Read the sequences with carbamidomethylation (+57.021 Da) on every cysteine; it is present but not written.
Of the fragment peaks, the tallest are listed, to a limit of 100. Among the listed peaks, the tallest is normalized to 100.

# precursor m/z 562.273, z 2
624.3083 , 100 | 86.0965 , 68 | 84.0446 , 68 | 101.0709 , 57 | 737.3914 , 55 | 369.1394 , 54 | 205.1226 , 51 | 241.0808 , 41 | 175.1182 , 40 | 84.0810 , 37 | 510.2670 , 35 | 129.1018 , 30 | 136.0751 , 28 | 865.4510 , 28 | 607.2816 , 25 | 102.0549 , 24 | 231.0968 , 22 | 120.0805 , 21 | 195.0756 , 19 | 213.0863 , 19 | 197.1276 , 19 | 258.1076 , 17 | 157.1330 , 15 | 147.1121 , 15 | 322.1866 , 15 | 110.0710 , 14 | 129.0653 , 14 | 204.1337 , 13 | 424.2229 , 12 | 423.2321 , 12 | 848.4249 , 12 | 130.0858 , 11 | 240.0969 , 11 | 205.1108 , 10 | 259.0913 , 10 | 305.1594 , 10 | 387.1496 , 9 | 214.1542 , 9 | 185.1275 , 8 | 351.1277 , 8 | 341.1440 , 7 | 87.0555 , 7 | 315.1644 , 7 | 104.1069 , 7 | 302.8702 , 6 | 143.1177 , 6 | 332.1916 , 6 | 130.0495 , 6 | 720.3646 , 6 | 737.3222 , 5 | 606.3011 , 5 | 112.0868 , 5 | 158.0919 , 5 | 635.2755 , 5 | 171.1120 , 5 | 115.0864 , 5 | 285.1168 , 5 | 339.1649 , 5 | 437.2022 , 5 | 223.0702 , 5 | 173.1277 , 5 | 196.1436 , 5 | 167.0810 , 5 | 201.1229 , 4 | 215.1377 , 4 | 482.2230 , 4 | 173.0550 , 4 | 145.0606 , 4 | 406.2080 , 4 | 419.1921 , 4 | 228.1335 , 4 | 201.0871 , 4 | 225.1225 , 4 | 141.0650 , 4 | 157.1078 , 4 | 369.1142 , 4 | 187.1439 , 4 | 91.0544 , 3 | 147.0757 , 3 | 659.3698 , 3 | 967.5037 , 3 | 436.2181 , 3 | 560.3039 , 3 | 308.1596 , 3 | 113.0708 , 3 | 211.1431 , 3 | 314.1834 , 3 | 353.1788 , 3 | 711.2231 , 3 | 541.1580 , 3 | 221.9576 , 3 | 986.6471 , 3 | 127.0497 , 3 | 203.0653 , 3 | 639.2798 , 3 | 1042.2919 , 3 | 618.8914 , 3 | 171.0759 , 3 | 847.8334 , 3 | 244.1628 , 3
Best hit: EEQINSTFR
How sure: 99%
Elemental formula: C47H74N14O18
Explained intensity: 60%
Bonds covered: 7 of 8
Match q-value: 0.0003
Protein: HC protein (HC, A0A0C6E3V3)
Organism: Mus musculus
Observed mass: 1122.531 Da
Labelled peaks:
84.0446,immonium E-H2O
86.0965,immonium L/I
87.0555,immonium N
101.0709,immonium Q
102.0549,a1
112.0868,immonium R-NH3
120.0805,immonium F
157.1078,y1-H2O
158.0919,y1-NH3
175.1182,y1
228.1335,internal IN
231.0968,a2
240.0969,internal EQ-H2O
241.0808,b2-H2O
258.1076,internal EQ
259.0913,b2
305.1594,y2-NH3
315.1644,internal INS
322.1866,y2
369.1394,b3-H2O
387.1496,b3
406.2080,y3-NH3
423.2321,y3
424.2229,y7-H2O++
482.2230,b4-H2O
510.2670,y4
606.3011,y5-H2O
607.2816,y5-NH3
624.3083,y5
720.3646,y6-NH3
737.3914,y6
848.4249,y7-NH3
865.4510,y7

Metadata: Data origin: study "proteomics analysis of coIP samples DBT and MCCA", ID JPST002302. The sample was sourced from Mus musculus. Sample conditions: genotype: wild type; treatment: anti-MCCA antibody pull-down. Protease: trypsin. Instrument = Q Exactive; fragmentation = HCD.